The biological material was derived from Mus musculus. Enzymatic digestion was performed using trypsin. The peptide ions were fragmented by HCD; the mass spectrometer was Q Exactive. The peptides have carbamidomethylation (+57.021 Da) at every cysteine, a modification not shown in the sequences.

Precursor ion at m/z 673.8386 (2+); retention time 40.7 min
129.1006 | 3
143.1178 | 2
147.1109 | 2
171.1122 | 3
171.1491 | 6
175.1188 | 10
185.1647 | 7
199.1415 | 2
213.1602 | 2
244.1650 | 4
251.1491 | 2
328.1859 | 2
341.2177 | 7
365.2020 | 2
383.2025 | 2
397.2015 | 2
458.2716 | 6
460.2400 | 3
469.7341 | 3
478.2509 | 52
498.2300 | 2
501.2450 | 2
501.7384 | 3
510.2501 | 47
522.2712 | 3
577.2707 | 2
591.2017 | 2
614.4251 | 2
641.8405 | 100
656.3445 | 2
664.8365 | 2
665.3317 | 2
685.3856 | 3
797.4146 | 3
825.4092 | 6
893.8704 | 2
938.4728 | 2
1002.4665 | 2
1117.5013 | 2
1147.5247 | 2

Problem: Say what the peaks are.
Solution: y1 = 175.1188; y4 = 522.2712; y6(2+) = 397.2015; y8(2+) = 510.2501; b2 = 213.1602; b3 = 328.1859; b7 = 825.4092; y4-CH4SO = 458.2716; y6-CH4SO(2+) = 365.2020; y8-NH3 = 1002.4665; y8-CH4SO(2+) = 478.2509; y8-H2O(2+) = 501.2450; y8-NH3(2+) = 501.7384; y9-NH3 = 1117.5013; a2 = 185.1647; a7 = 797.4146; p-CH4SO(2+) = 641.8405; p-H2O(2+) = 664.8365; p-NH3(2+) = 665.3317; int PER = 383.2025; int DPER = 498.2300

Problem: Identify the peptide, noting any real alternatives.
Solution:
1. LVDPERDM[Oxidation]SLR	0.99

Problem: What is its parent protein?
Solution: Caprin-1 (Caprin1, Q60865), residues 190 to 200.

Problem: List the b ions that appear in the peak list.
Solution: b2, b3 and b7.

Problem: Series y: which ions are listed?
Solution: y1, y4, y6 and y8.